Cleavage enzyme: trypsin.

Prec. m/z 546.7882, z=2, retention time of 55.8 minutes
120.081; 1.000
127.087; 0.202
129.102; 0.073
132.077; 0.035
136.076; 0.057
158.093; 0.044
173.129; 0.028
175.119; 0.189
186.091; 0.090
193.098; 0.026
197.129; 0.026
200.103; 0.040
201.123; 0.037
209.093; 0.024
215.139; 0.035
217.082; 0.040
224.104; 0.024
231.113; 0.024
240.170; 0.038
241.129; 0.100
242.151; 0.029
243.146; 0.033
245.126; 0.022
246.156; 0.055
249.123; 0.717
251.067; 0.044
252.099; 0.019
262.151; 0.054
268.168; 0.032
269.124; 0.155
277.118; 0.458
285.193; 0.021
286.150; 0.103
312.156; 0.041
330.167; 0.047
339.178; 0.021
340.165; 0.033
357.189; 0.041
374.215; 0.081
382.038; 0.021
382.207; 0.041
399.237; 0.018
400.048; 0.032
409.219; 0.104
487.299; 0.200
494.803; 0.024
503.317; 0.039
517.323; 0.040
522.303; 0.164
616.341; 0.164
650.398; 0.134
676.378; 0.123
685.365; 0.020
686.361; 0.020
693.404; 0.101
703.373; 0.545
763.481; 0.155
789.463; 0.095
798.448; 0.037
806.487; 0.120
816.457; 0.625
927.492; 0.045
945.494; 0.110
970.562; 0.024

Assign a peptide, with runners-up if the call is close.
FELSEIQAR 99%

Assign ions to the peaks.
120.08: F immonium | 158.09: y1-NH3+ | 173.13: internal LS-CO | 175.12: y1+ | 200.10: internal QA | 201.12: internal LS | 217.08: internal SE | 242.15: internal IQ | 246.16: y2+ | 249.12: a2+ | 277.12: b2+ | 312.16: internal ELS-H2O | 330.17: internal ELS | 357.19: y3-NH3+ | 374.22: y3+ | 487.30: y4+ | 616.34: y5+ | 685.37: y6-H2O+ | 703.37: y6+ | 798.45: y7-H2O+ | 816.46: y7+ | 927.49: y8-H2O+ | 945.49: y8+

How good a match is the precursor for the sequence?
Against the calculated m/z of 546.7878, the error is +0.7 ppm.

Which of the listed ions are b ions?
b2.

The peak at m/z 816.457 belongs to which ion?
Peak m/z 816.457 -> y7+: the last 7 residues (LSEIQAR), charge 1+.

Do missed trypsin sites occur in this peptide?
None present.